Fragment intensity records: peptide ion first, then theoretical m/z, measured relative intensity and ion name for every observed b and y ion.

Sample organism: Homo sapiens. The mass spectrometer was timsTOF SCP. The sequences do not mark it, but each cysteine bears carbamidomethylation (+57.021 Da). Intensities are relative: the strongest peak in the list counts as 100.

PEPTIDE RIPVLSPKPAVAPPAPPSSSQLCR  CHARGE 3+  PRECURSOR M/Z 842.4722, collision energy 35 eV
1. 615.390;100 "b12++"
2. 648.822;72 "y12++"
3. 516.251;68 "y9++"
4. 466.314;61 "b4"
5. 467.724;57 "y8++"
6. 934.441;57 "y8"
7. 579.872;51 "b11++"
8. 747.961;50 "b15++"
9. 663.916;48 "b13++"
10. 663.324;43 "y5"
11. 448.234;41 "y3"
12. 932.046;41 "b19++"
13. 530.337;40 "b10++"
14. 750.356;37 "y6"
15. 1296.636;37 "y12"
16. 335.150;35 "y2"
17. 666.430;35 "b6"
18. 796.488;34 "b16++"
19. 1158.736;31 "b11"
20. 930.493;31 "y18++"
21. 1031.494;31 "y9"
22. 891.577;29 "b8"
23. 419.198;27 "y7++"
24. 1199.584;24 "y11"
25. 579.398;20 "b5"
26. 1229.773;19 "b12"

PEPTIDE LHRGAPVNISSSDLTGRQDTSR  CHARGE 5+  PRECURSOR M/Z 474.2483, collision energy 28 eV
1. 410.207;100 "y7++"
2. 460.731;46 "y8++"
3. 268.159;42 "b5++"
4. 366.219;39 "b7++"
5. 262.151;35 "y2"
6. 705.334;35 "y13++"
7. 423.241;34 "b8++"
8. 407.251;34 "b3"
9. 381.696;32 "y6++"
10. 517.273;30 "y9++"
11. 363.199;28 "y3"
12. 535.310;24 "b5"
13. 845.474;23 "b8"
14. 661.818;16 "y12++"
15. 606.284;6 "y5"
16. 731.431;5 "b7"

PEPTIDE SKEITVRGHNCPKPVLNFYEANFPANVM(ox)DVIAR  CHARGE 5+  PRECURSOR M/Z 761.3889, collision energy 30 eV
1. 551.290;100 "y10++"
2. 410.223;90 "y7++"
3. 573.336;81 "y5"
4. 720.371;65 "y6"
5. 717.364;65 "y13++"
6. 852.454;59 "b15++"
7. 1039.552;59 "b18++"
8. 1185.605;59 "b20++"
9. 467.245;54 "y8++"
10. 458.309;54 "y4"
11. 359.240;51 "y3"
12. 624.824;51 "y11++"
13. 502.763;46 "y9++"
14. 819.439;45 "y7"
15. 641.820;44 "b11++"
16. 1101.572;39 "y10"
17. 559.309;37 "b5"
18. 681.845;37 "y12++"
19. 908.996;35 "b16++"
20. 1278.145;35 "b22++"
21. 1122.601;24 "b10"
22. 933.482;18 "y8"

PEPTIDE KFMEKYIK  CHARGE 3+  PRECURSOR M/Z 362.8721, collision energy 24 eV
1. 407.211;100 "b3"
2. 470.752;94 "b7++"
3. 664.349;72 "b5"
4. 260.197;70 "y2"
5. 423.260;68 "y3"
6. 680.398;59 "y5"
7. 536.254;57 "b4"

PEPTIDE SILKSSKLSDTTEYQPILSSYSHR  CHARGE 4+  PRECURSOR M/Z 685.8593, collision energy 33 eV
1. 530.283;100 "y9++"
2. 695.875;85 "b13++"
3. 425.214;80 "y7++"
4. 744.461;59 "b7"
5. 325.156;50 "y5++"
6. 562.273;45 "y4"
7. 529.334;43 "b5"
8. 649.305;43 "y5"
9. 594.312;42 "y10++"
10. 777.406;40 "b14++"
11. 962.505;31 "y8"
12. 736.337;27 "y6"
13. 1059.558;19 "y9"
14. 849.421;18 "y7"

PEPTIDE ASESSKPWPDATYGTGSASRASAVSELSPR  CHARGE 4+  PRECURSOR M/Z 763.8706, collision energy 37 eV
1. 816.919;100 "y17++"
2. 629.291;59 "b12++"
3. 485.735;57 "b9++"
4. 709.373;54 "y14++"
5. 590.278;43 "b6"
6. 858.468;42 "y8"
7. 945.500;41 "y9"
8. 359.204;36 "y3"
9. 898.450;36 "y18++"
10. 1156.527;33 "b11"
11. 688.362;31 "y6"
12. 737.884;29 "y15++"
13. 375.151;28 "b4"
14. 578.767;28 "b11++"
15. 788.408;28 "y16++"
16. 948.974;27 "y19++"
17. 543.249;26 "b10++"
18. 984.493;26 "y20++"
19. 873.410;24 "b8"
20. 472.288;22 "y4"
21. 687.331;20 "b7"
22. 462.183;18 "b5"
23. 1085.490;13 "b10"
24. 970.463;7 "b9"
25. 630.339;6 "y12++"

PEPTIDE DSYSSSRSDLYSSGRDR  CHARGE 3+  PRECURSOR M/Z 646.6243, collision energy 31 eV
1. 477.244;100 "y8++"
2. 420.702;72 "y7++"
3. 578.273;72 "y10++"
4. 534.757;69 "y9++"
5. 677.333;62 "y6"
6. 590.300;52 "y5"
7. 631.270;50 "b11++"
8. 985.386;49 "b9"
9. 366.130;47 "b3"
10. 786.872;45 "y14++"
11. 503.268;44 "y4"
12. 870.359;44 "b8"
13. 627.226;42 "b6"
14. 882.377;41 "b16++"
15. 868.403;40 "y15++"
16. 1098.470;24 "b10"
17. 1311.640;9 "y11"